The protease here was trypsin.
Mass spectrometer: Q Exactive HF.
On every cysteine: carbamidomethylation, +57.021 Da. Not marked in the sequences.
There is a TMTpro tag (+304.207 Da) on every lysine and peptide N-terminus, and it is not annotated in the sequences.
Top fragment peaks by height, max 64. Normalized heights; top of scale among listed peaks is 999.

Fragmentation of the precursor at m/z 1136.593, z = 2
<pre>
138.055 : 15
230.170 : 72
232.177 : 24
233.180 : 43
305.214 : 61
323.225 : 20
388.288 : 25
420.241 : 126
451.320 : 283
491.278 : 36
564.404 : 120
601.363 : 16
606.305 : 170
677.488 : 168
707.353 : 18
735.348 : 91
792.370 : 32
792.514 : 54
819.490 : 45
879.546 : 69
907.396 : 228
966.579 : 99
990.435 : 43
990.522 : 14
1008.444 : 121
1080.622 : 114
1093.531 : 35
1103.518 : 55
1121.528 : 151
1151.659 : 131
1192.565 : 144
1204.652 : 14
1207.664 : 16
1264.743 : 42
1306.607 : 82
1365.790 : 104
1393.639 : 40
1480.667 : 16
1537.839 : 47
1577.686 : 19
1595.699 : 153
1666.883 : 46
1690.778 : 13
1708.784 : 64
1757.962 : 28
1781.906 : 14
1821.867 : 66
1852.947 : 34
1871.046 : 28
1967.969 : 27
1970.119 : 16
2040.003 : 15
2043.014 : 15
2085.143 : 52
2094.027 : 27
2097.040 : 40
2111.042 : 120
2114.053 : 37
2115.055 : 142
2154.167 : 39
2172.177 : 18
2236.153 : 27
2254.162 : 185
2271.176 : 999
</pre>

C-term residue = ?
It is lysine (K).

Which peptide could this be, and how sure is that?
DADEGDTLANSSDLLK
How sure: 0.99
Other possibilities: n/a

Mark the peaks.
intact tag at 305.214, b1 at 420.241, y1 at 451.320, b2 at 491.278, y2 at 564.404, b3 at 606.305, y3 at 677.488, a4 at 707.353, b4 at 735.348, b5 at 792.370, y4 at 792.514, y5 at 879.546, b6 at 907.396, y6 at 966.579, b7-H2O at 990.435, b7 at 1008.444, y7 at 1080.622, a8 at 1093.531, b8-H2O at 1103.518, b8 at 1121.528, y8 at 1151.659, b9 at 1192.565, y9 at 1264.743, b10 at 1306.607, y10 at 1365.790, b11 at 1393.639, b12 at 1480.667, y12 at 1537.839, b13-H2O at 1577.686, b13 at 1595.699, y13 at 1666.883, b14-H2O at 1690.778, b14 at 1708.784, y14 at 1781.906, b15 at 1821.867, y15 at 1852.947